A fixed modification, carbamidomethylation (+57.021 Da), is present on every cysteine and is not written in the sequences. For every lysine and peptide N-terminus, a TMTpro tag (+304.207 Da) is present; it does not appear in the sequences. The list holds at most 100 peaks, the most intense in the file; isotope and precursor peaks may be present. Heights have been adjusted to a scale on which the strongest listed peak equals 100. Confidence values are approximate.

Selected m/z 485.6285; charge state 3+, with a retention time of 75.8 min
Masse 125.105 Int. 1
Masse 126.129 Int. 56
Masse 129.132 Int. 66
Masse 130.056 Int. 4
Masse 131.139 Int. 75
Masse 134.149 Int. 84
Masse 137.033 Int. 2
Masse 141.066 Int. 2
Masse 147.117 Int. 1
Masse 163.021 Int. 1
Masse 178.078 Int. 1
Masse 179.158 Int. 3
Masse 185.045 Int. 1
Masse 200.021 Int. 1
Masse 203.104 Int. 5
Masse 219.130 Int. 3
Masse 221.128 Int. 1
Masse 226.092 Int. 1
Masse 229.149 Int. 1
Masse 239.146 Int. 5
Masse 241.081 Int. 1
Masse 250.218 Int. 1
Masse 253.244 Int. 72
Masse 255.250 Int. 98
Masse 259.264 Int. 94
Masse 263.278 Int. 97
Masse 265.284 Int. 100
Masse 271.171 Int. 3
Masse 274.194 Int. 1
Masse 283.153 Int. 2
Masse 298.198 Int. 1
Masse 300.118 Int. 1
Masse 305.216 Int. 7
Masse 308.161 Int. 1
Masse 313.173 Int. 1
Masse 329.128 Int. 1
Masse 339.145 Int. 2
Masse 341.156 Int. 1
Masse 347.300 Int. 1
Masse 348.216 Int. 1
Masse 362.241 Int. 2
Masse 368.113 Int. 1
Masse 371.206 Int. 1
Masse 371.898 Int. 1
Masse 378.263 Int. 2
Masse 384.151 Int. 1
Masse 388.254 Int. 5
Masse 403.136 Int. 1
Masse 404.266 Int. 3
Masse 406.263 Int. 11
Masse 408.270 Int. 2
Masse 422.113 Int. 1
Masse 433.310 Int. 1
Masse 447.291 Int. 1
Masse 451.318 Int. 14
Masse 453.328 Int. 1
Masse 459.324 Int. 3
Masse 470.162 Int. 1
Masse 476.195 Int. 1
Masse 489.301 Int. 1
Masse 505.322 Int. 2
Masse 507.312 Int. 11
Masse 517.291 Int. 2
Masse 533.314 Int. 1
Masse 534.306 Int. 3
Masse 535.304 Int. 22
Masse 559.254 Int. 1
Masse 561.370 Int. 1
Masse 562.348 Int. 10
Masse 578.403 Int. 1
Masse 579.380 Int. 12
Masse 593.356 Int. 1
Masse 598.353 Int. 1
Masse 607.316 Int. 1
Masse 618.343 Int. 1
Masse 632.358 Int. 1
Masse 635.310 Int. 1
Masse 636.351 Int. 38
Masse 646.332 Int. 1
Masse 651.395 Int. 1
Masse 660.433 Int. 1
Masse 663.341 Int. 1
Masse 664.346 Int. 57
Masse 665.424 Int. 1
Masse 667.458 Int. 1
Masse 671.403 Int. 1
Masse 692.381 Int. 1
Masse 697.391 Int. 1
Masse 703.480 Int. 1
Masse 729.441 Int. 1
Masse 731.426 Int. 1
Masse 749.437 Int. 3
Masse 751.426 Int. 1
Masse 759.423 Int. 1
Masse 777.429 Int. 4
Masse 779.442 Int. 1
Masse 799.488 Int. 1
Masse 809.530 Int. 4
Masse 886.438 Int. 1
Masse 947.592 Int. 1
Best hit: TEEIVQK
Match confidence: 0.98
Modifications: only the fixed ones
Theoretical neutral mass: 1453.8637 Da
Intensity explained: 46%
Cleavages seen: 6 of 6
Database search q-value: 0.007
Residues the ladder does not order: none
Fragment assignments: 126.129 reporter ion, 129.132 reporter ion, 131.139 reporter ion, 134.149 reporter ion, 305.216 cleaved tag, 378.263 a1, 406.263 b1, 433.310 y1-18, 451.318 y1, 507.312 a2, 517.291 b2-18, 535.304 b2, 561.370 y2-18, 562.348 y2-17, 579.380 y2, 636.351 a3, 646.332 b3-18, 660.433 y3-18, 664.346 b3, 749.437 a4, 759.423 b4-18, 777.429 b4

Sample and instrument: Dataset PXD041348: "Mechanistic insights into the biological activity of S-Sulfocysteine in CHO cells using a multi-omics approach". Taxon: Cricetulus griseus. The study examines how S-sulfocysteine, a cysteine derivative used in feeds, is taken up and metabolized by antibody-producing CHO-K1 GS cells during a fed-batch process. Cells fed cysteine or S-sulfocysteine were sampled over culture days for metabolomics and TMT-based proteomics. These runs are high-pH fractions of one TMT-multiplexed day-10 proteome sample. Experimental condition: run type: fraction series; strain: CHO-K1 GS; material: cells; extract: tryptic peptides, high pH reversed-phase fraction; fraction: fraction 2. enzyme=trypsin. The data come from timsTOF Pro.